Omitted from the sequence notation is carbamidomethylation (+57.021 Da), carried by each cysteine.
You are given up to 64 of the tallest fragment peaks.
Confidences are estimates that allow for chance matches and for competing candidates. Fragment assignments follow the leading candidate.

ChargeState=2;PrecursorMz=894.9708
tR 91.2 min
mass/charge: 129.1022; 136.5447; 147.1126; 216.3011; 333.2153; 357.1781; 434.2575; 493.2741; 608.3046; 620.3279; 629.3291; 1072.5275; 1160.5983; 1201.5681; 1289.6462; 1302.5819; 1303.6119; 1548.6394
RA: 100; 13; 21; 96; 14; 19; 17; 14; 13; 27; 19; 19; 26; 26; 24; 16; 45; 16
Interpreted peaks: 129.1022 y1-18, 147.1126 y1, 333.2153 y3, 434.2575 y4, 620.3279 y6, 629.3291 b5, 1160.5983 y11, 1289.6462 y12
Candidates:
1. [Gln->pyro-Glu]-QLFKEGLQEIGETSVK - probable, 90%
Modified residues: cyclisation to pyroglutamate on the N-terminus
Molecular formula: C80H129N19O27
Bonds covered: 6 of 15
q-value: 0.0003
Protein match: Peptide ABC transporter substrate-binding protein (IGS65_006550, A0AAX1K1D8)
Organism: Streptococcus mutans
Measured neutral mass: 1787.927 Da
Residues the ladder does not order: Q1-K4, G6-I10, G11-E12, S14-V15

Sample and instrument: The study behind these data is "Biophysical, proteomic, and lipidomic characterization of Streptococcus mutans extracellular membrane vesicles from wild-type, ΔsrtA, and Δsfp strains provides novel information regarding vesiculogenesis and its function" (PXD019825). The specimen is from Streptococcus mutans serotype C. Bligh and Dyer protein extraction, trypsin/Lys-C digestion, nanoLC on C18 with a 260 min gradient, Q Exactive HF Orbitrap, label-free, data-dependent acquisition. Conditions of this sample: material: cytoplasmic membrane; medium: Terleckyj defined medium; genotype: sfp deletion. The digesting enzyme was trypsin. The data come from Q Exactive HF.